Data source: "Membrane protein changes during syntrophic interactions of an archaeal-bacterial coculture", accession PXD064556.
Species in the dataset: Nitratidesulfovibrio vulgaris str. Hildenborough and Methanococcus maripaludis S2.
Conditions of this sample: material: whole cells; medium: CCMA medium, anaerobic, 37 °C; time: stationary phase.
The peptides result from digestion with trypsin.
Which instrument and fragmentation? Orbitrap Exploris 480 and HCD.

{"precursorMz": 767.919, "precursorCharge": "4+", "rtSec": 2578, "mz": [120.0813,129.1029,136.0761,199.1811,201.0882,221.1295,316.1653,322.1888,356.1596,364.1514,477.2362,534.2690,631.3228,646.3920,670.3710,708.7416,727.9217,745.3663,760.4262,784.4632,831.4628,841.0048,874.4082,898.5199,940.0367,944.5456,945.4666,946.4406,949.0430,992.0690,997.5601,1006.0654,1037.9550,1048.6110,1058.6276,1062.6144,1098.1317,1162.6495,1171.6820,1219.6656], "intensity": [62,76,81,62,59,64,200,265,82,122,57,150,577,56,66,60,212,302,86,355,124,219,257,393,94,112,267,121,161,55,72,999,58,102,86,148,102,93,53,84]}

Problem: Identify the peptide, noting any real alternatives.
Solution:
* IWRVDVGRVPLYLLDTNIAENPPDFR (99%)

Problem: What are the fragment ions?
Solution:
m/z 120.0813: imm. F
m/z 136.0761: imm. Y
m/z 201.0882: internal-AE
m/z 316.1653: y5++
m/z 322.1888: y2
m/z 534.2690: y4
m/z 631.3228: y5
m/z 646.3920: b11++
m/z 670.3710: b5
m/z 708.7416: b18+++
m/z 727.9217: b12++
m/z 745.3663: y6
m/z 784.4632: b13++
m/z 841.0048: b14++
m/z 874.4082: y7
m/z 898.5199: b15++
m/z 940.0367: b16-H2O++
m/z 949.0430: b16++
m/z 997.5601: b17-NH3++
m/z 1006.0654: b17++
m/z 1062.6144: b18++
m/z 1098.1317: b19++
m/z 1162.6495: b20++
m/z 1219.6656: b21++
Another precursor seems to contribute: TFDLLLAAQEVSVK, 2+, precursor 767.44. Ions: b3 364.1514, b4 477.2362, y7 760.4262, y8 831.4628, y9 944.5456